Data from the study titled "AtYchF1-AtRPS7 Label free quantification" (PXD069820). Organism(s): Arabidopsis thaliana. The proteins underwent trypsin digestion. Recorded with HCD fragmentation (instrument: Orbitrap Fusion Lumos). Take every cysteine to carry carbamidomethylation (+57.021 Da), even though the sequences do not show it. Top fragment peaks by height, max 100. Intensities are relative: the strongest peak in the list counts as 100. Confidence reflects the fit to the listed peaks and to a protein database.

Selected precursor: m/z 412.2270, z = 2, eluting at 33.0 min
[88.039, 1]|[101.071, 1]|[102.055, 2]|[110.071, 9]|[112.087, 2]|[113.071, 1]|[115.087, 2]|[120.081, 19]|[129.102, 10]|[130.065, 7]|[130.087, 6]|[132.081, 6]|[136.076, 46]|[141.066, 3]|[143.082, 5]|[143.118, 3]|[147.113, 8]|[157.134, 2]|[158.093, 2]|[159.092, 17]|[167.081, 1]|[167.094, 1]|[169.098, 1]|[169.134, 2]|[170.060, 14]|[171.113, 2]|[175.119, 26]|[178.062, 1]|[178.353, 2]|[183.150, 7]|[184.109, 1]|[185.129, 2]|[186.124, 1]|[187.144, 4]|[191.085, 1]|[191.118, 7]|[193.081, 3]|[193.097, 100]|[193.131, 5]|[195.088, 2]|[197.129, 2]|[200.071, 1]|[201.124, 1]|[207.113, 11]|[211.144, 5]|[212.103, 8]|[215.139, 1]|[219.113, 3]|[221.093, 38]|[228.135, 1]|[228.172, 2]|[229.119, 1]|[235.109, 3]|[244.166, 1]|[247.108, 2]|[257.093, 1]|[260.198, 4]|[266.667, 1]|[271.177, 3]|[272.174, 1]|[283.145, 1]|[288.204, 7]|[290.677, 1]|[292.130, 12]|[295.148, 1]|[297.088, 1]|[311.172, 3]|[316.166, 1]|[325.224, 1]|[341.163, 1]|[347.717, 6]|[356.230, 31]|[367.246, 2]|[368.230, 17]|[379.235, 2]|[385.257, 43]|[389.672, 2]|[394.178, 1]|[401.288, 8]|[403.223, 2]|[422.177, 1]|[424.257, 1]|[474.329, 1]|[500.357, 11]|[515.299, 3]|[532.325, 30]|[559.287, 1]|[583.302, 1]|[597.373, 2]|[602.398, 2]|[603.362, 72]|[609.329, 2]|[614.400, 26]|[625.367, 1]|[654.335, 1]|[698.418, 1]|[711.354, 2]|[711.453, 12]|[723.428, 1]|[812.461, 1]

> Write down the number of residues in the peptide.
Peptide length = 7 residues.

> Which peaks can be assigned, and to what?
175.12 -> y1 +R | 288.20 -> y2 +L | 385.26 -> y3 +P | 532.33 -> y4 +F | 266.67 -> y4++ | 603.36 -> y5 +A | 221.09 -> b2 +GY | 292.13 -> b3 +A | 158.09 -> y1-NH3 | 271.18 -> y2-NH3 | 367.25 -> y3-H2O | 368.23 -> y3-NH3 | 515.30 -> y4-NH3 | 193.10 -> a2 | 403.22 -> precursor-H2O++ | 183.15 -> int(PL-CO) | 191.12 -> int(AF-CO) | 207.11 -> int(YA-CO) | 211.14 -> int(PL) | 219.11 -> int(AF) | 235.11 -> int(YA) | 316.17 -> int(AFP) | 112.09 -> imm R-NH3 | 120.08 -> imm F | 136.08 -> imm Y

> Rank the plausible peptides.
GYAFPLR
Match confidence: 0.99

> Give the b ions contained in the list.
b2 and b3.

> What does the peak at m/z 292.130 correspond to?
Assignment for m/z 292.130: b3, i.e. the first 3 residues (GYA), charge 1+.

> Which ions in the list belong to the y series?
y1, y2, y3, y4 and y5.